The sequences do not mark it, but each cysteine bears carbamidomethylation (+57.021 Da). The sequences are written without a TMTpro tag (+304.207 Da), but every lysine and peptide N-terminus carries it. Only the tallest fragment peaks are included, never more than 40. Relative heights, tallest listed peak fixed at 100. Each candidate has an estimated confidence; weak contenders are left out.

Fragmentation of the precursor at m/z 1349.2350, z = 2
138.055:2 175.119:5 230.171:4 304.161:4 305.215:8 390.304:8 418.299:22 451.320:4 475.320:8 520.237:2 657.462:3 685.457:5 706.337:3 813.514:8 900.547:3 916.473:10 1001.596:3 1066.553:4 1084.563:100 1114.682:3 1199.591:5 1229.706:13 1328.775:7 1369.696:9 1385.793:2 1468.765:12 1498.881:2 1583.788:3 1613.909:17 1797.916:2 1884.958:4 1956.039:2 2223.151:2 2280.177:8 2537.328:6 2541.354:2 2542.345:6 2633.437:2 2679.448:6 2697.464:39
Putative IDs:
1. IGPLQSTLDVGLDPAPLSVSEER (confidence 99%)
Modified residues: only the fixed ones
Elemental formula: C112[13C]7H198N28[15N]2O40
Calculated monoisotopic mass: 2696.4557 Da
Precursor mass error: -0.1 ppm
Share of listed intensity explained: 91%
Bonds covered: 17 of 22
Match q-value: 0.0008
Source protein: Ubiquitin-protein ligase E3C (UBE3C, A0A9F5J9K2)
Taxon: Python bivittatus
Observed mass: 2696.455 Da
Residues the ladder does not order: P3-L4, P14-A15, P16-L17, S18-V19, S20-E21
Peak labels: 175.119 = y1 | 304.161 = y2 | 305.215 = tag ion | 390.304 = a1 | 418.299 = b1 | 475.320 = b2 | 520.237 = y4 | 657.462 = a4 | 685.457 = b4 | 706.337 = y6 | 813.514 = b5 | 900.547 = b6 | 916.473 = y8 | 1001.596 = b7 | 1066.553 = y10-H2O | 1084.563 = y10 | 1114.682 = b8 | 1199.591 = y11 | 1229.706 = b9 | 1328.775 = b10 | 1369.696 = y13 | 1385.793 = b11 | 1468.765 = y14 | 1498.881 = b12 | 1583.788 = y15 | 1613.909 = b13 | 1797.916 = y17 | 1884.958 = y18 | 2223.151 = y21 | 2280.177 = y22 | 2697.464 = p

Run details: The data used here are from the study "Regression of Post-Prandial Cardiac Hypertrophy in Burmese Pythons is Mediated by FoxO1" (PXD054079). Sample: Python bivittatus. The sample: material: heart ventricle tissue; mixed: pooled feeding timepoints (TMT multiplex). Enzyme used for proteolysis: trypsin. Spectra were acquired on Q Exactive HF-X. Charge deconvolution was applied to those fragments whose charge was readable.